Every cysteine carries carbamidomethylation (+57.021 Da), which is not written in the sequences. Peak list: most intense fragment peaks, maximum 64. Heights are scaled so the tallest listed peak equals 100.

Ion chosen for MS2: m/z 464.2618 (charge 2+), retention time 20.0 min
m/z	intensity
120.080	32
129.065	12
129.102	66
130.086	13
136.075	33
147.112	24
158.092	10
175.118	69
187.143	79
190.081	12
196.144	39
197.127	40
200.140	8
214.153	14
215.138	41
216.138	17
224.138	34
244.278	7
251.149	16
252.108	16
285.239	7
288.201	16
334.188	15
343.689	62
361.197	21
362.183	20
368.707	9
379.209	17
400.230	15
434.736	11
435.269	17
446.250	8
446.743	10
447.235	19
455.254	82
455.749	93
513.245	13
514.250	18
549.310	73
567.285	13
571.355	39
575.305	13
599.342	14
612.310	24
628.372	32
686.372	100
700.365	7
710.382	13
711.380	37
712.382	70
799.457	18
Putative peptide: QLHNFIR
Posterior probability: 99%
Modified residues: none
Chemical formula: C42H66N14O10
Calculated mass: 926.5086 Da
Precursor mass error: +0.4 ppm
Share of listed intensity explained: 49%
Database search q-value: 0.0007
Source protein: 10-formyltetrahydrofolate dehydrogenase (alh-3, G5ECV9)
Residues: 227-233
Stretches of unproven order: none
Fragment ions: 120.080 imm. F, 158.092 y1-17, 175.118 y1, 214.153 a2, 224.138 b2-18, 251.149 int LH, 252.108 int HN, 288.201 y2, 343.689 y5(2+), 361.197 b3-18, 362.183 b3-17, 379.209 b3, 400.230 y6(2+), 435.269 y3, 455.254 prec-18(2+), 455.749 prec-17(2+), 549.310 y4, 686.372 y5, 799.457 y6

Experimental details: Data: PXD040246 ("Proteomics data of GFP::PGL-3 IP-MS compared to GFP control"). Taxonomy: Caenorhabditis elegans. Sample conditions: material: embryos; treatment: heat stress (26 °C); extract: GFP-Trap immunoprecipitation. Enzyme used for proteolysis: trypsin. The instrument was Orbitrap Exploris 480, and the fragmentation method was HCD.